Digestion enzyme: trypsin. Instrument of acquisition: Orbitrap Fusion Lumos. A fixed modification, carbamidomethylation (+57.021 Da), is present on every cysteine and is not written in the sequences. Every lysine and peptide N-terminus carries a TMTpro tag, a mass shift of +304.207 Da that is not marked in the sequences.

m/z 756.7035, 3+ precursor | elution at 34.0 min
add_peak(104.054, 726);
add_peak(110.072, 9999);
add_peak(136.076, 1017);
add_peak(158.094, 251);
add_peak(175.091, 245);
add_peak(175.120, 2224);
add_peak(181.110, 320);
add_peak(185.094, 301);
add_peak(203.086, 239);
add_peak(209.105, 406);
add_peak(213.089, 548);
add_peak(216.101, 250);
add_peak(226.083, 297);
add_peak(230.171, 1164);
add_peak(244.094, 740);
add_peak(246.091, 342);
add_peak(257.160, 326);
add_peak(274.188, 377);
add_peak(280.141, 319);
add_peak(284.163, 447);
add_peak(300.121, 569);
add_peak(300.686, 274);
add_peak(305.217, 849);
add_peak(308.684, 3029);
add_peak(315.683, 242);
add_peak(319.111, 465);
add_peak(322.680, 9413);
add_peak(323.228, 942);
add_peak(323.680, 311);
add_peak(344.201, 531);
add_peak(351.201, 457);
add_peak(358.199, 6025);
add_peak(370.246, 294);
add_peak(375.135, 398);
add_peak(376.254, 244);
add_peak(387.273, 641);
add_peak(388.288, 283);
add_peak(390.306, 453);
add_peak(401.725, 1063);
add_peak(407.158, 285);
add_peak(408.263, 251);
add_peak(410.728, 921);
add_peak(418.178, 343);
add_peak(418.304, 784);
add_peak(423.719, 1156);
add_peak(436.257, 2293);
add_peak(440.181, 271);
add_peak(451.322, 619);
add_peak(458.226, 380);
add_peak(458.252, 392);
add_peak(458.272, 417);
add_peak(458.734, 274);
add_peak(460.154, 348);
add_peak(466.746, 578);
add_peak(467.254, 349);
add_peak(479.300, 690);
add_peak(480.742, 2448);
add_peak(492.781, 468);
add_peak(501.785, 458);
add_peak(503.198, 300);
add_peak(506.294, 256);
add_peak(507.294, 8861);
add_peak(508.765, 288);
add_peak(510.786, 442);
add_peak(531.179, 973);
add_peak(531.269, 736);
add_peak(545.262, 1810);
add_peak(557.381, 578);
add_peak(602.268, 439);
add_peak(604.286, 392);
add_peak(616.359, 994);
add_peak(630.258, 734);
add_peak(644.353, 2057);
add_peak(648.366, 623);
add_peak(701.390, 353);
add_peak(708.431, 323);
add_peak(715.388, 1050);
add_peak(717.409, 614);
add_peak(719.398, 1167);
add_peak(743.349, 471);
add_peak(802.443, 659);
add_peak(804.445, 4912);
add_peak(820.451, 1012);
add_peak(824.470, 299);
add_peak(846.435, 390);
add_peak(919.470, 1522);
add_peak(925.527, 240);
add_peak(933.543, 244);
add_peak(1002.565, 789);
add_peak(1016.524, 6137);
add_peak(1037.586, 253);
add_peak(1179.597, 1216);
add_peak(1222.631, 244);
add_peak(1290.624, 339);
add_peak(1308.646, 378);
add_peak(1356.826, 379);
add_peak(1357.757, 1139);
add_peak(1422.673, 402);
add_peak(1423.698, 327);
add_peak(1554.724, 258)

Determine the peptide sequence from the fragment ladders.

The precursor has m/z 756.7035 and charge 3+, which gives a neutral mass of 2267.089 Da.

In the y series, reading runs from the C-terminus and begins at water plus a proton (19.018):
y1 175.120: +156.102 = R
y2 274.188: +99.068 = V
y3 387.273: +113.085 = L/I
y5 557.381: +170.108 = a mass that would fit A + V, or G + L/I
y6 717.409: +160.028 = C(+57.02)
y7 804.445: +87.036 = S
y8 919.470: +115.025 = D
y9 1016.524: +97.054 = P
y10 1179.597: +163.073 = Y
y12 1422.673: +243.076 = a mass that would fit D + Q, or E + N
Subtract the last y ion from the whole peptide (MH+): 845.42 = residues left unassigned

b series read N-terminus first; origin at a proton (1.007):
b1 436.257: +435.250 = M with the terminal +304.21
b2 507.294: +71.037 = A
b3 644.353: +137.059 = H
b4 715.388: +71.035 = A
b5 846.435: +131.047 = M

These singly charged ions give only part of the sequence: MAHAM[243.076]YPDSC[170.108]LVR. Mass does not tell L from I, so L stands for either.

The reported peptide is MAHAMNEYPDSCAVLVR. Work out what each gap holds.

- NE: calculated 243.086, observed 243.076
- AV: calculated 170.106, observed 170.108
Peptide mass: 2267.082 Da (calculated).

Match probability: 0.99
Peak annotations: M immonium 104.054 | H immonium 110.072 | Y immonium 136.076 | y1-NH3 158.094 | internal AM-CO 175.091 | y1 175.120 | internal AH-CO 181.110 | internal PD-CO 185.094 | internal AM 203.086 | internal AH 209.105 | internal PD 213.089 | internal NE-CO 216.101 | internal NE-H2O 226.083 | internal NE 244.094 | internal MN 246.091 | y2-NH3 257.160 | y2 274.188 | internal AHA 280.141 | internal PDS 300.121 | tag ion 305.217 | internal SCA 319.111 | b3^2+ 322.680 | b4^2+ 358.199 | y3-NH3 370.246 | internal MNE 375.135 | y3 387.273 | internal NEY 407.158 | a1 408.263 | internal SCAV 418.178 | b5^2+ 423.719 | b1 436.257 | internal PDSC 460.154 | a2 479.300 | b6^2+ 480.742 | b2 507.294 | y9^2+ 508.765 | b7^2+ 545.262 | y5 557.381 | a3 616.359 | internal PDSCAV 630.258 | b3 644.353 | b4 715.388 | y6 717.409 | y7 804.445 | b5 846.435 | y8 919.470 | y9 1016.524 | y10 1179.597 | y11-H2O 1290.624 | y12 1422.673